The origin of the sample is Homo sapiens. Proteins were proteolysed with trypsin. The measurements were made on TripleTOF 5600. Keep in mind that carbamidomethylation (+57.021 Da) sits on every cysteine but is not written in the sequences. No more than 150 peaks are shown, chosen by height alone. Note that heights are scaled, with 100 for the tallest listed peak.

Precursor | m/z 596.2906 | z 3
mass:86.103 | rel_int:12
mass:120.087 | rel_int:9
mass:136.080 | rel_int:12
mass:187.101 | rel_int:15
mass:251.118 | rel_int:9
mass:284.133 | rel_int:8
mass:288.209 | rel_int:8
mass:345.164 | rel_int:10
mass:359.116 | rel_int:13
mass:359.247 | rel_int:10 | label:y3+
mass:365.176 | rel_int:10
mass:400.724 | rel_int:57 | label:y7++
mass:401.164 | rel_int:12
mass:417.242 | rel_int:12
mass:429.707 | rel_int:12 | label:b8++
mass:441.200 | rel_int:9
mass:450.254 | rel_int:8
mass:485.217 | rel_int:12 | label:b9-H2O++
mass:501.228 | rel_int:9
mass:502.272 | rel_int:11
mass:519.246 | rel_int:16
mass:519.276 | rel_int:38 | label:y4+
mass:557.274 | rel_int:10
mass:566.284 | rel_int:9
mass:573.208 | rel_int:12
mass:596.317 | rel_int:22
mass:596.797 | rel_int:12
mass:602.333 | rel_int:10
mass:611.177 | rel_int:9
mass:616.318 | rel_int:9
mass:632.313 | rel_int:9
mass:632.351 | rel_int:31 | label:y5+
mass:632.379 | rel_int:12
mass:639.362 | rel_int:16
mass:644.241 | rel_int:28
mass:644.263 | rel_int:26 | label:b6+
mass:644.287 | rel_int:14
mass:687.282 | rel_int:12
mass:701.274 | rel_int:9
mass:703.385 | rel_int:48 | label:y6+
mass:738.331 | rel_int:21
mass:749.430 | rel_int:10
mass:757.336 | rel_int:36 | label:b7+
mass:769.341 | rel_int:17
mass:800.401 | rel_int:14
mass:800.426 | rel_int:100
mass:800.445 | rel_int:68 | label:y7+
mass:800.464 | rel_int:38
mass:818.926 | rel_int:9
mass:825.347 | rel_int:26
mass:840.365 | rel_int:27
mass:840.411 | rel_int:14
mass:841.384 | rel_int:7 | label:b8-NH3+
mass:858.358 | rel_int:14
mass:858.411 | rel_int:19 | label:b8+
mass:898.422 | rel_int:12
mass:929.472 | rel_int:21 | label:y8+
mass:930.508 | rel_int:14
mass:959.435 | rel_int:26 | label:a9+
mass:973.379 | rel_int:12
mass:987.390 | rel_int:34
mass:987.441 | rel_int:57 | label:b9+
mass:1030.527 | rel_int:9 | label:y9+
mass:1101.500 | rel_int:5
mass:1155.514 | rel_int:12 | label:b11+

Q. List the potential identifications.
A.
  AGDREDITEPAICALR	99%